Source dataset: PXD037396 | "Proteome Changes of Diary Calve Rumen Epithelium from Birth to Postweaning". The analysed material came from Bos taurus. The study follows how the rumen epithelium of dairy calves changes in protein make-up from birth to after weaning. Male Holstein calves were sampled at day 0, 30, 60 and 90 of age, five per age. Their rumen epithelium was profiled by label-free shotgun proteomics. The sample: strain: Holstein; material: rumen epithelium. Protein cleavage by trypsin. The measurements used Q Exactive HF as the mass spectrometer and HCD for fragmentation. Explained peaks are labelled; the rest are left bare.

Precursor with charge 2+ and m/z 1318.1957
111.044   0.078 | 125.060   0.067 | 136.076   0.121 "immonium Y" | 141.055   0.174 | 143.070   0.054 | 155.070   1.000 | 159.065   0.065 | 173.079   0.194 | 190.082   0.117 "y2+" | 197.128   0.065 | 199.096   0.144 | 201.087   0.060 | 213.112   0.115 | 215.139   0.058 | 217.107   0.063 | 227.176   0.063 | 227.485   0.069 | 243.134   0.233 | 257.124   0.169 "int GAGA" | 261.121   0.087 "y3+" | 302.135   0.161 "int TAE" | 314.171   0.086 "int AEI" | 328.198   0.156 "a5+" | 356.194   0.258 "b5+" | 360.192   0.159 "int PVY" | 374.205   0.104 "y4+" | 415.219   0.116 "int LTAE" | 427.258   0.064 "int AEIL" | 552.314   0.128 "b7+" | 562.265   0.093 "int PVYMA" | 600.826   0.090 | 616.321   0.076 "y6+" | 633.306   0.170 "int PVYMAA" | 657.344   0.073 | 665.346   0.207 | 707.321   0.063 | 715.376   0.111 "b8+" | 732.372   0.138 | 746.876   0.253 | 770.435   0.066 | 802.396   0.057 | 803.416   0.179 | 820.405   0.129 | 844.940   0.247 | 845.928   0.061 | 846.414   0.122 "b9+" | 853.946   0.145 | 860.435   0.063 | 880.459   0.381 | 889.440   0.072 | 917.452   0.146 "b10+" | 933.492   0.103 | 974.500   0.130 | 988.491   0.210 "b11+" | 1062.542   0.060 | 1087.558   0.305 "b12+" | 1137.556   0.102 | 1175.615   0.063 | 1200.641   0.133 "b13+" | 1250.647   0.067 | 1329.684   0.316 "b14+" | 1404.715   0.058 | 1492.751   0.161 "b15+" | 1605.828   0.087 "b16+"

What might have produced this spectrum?
#1 VGAGAPVYMAAVLEYLTAEILELAGN | 99%